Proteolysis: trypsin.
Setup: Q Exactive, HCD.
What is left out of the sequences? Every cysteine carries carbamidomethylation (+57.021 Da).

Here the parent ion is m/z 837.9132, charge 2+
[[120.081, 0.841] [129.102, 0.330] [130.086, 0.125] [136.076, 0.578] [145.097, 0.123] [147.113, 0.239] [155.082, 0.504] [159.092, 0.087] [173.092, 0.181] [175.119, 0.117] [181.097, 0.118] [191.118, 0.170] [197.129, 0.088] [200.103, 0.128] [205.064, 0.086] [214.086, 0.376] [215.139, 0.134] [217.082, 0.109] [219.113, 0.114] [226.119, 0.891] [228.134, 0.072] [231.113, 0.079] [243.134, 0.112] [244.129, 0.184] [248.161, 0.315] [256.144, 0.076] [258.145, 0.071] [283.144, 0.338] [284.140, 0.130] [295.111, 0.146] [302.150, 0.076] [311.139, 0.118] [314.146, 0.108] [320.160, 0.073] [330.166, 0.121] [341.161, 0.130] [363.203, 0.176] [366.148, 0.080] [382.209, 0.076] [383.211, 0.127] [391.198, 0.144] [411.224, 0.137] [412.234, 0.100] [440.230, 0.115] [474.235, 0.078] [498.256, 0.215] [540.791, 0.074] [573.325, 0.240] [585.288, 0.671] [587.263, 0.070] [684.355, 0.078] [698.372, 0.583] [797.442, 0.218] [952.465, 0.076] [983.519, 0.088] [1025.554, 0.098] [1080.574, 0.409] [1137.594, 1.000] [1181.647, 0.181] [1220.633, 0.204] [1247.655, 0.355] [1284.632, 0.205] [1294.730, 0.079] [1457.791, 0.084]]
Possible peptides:
  ATAFM[Oxidation]GPWVISSYTK 0.99
Modified residues: oxidation on M5 | Formula: C78H115N17O22S | Error: -0.3 ppm | Intensity explained: 74% | From protein: Extracellular solute-binding protein family 1 (Cthe_1020, A3DE73) | Residues: 289-303 | Organism: Acetivibrio thermocellus | Order not shown by the fragments: A1-T2
Fragment assignments:
147.113 y1
248.161 y2
411.224 y3
498.256 y4
585.288 y5
698.372 y6
797.442 y7
983.519 y8
1080.574 y9
540.791 y9++
1137.594 y10
1284.632 y11
173.092 b2
244.129 b3
391.198 b4
129.102 y1-H2O
130.086 y1-NH3
1220.633 y11-CH4SO
155.082 b2-H2O
226.119 b3-H2O
474.235 b5-CH4SO
145.097 a2
363.203 a4
191.118 AF-CO internal
205.064 M[Oxidation]G internal
219.113 AF internal
256.144 PW-CO internal
284.140 PW internal
295.111 FM[Oxidation] internal
302.150 TAF-H2O internal
320.160 TAF internal
341.161 GPW internal
366.148 AFM[Oxidation] internal
383.211 PWV internal
440.230 GPWV internal
120.081 imm F
136.076 imm Y
159.092 imm W